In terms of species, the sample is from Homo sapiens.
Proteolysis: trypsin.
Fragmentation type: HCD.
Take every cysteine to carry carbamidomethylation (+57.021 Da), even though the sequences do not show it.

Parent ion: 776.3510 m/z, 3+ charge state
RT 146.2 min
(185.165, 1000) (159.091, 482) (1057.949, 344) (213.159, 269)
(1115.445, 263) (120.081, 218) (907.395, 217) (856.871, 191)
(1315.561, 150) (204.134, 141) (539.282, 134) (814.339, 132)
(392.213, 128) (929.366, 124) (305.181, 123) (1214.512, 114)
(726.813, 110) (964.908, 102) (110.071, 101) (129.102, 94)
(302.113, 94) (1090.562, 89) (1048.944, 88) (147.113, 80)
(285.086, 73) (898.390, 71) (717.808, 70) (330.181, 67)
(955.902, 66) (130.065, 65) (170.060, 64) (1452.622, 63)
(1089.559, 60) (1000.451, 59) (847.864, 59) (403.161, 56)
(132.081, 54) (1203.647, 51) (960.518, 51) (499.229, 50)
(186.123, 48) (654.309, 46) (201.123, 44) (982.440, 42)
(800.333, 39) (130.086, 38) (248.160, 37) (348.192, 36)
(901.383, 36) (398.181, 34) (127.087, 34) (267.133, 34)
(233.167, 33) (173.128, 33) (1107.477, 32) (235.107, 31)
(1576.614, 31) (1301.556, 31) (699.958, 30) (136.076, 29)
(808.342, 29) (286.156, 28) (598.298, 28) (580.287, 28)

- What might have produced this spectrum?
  {"LVWDTPYHTVWDCDFSTGK": 0.99}

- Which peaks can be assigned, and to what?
  110.071 → imm(H)
120.081 → imm(F)
129.102 → y1-H2O+
130.086 → y1-NH3+
136.076 → imm(Y)
147.113 → y1+
159.091 → imm(W)
173.128 → internal TV-CO
185.165 → a2+
186.123 → y2-H2O+
201.123 → internal TV
204.134 → y2+
213.159 → b2+
235.107 → internal FS
286.156 → internal VW
302.113 → internal WD
305.181 → y3+
392.213 → y4+
398.181 → internal PYH
403.161 → internal WDT
499.229 → internal TPYH
539.282 → y5+
598.298 → internal PYHTV
654.309 → y6+
717.808 → y12-H2O++
726.813 → y12++
808.342 → y13++
814.339 → y7+
847.864 → y14-H2O++
856.871 → y14++
898.390 → y15-H2O++
907.395 → y15++
929.366 → y8+
955.902 → y16-H2O++
964.908 → y16++
1048.944 → y17-H2O++
1057.949 → y17++
1107.477 → y18++
1115.445 → y9+
1214.512 → y10+
1315.561 → y11+
1452.622 → y12+

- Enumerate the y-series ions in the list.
  y1, y2, y3, y4, y5, y6, y7, y8, y9, y10, y11, y12, y13, y14, y15, y16, y17 and y18.